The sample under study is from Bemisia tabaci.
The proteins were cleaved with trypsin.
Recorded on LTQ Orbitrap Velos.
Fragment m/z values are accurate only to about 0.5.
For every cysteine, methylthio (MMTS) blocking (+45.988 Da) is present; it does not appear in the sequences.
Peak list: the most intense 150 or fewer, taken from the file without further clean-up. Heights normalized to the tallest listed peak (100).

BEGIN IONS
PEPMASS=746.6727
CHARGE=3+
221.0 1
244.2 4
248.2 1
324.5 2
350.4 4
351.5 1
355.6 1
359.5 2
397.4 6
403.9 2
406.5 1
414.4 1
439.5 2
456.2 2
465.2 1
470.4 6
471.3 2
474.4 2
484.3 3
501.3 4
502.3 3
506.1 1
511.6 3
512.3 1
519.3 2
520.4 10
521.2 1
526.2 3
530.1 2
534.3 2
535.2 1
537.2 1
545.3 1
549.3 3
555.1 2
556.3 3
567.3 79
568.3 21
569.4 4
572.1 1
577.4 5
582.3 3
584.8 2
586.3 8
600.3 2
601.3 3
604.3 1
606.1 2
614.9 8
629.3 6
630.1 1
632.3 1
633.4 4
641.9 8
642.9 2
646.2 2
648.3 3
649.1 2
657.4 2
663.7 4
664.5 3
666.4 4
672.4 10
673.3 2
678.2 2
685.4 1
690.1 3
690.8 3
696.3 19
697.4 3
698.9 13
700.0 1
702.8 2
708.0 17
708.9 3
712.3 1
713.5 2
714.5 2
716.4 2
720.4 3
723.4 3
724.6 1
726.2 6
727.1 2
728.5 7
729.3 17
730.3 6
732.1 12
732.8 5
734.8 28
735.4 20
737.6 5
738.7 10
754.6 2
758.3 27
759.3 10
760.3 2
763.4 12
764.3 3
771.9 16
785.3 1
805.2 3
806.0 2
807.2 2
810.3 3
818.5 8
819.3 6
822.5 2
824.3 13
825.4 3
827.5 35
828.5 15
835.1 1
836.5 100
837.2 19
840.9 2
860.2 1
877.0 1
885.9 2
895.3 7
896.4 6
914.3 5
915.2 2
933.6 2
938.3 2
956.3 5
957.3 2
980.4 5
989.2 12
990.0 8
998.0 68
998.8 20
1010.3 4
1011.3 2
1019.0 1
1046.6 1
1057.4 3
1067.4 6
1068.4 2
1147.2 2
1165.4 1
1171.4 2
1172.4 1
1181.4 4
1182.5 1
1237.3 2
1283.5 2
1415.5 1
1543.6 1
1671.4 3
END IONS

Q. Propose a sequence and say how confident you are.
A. NRDDQEPTTNGDAQEPPEPK 90%

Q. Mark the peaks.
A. y2 244.2 | y5 567.3 | y6 696.3 | y7 824.3 | y8 895.3 | y9 1010.3 | y10 1067.4 | y11 1181.4 | y12++ 641.9 | b4 501.3 | b5 629.3 | b6 758.3 | b8 956.3 | b9 1057.4 | b10 1171.4 | b10++ 586.3 | b11++ 614.9 | b12++ 672.4 | b13++ 708.0 | b14++ 771.9 | b15++ 836.5 | b18++ 998.0 | y5-H2O 549.3 | b7-H2O 837.2 | b8-H2O 938.3 | b9-H2O++ 520.4 | b13-H2O++ 698.9 | b15-H2O++ 827.5 | b18-H2O++ 989.2 | y14-H2O++ or y14-NH3++ 732.1 | y5 13C 568.3 | b5 13C 630.1 | y6 13C 697.4 | b6 13C 759.3 | y7 13C 825.4 | b8 13C 957.3 | y9 13C 1011.3 | y10 13C 1068.4 | b10 13C 1172.4 | y11 13C 1182.5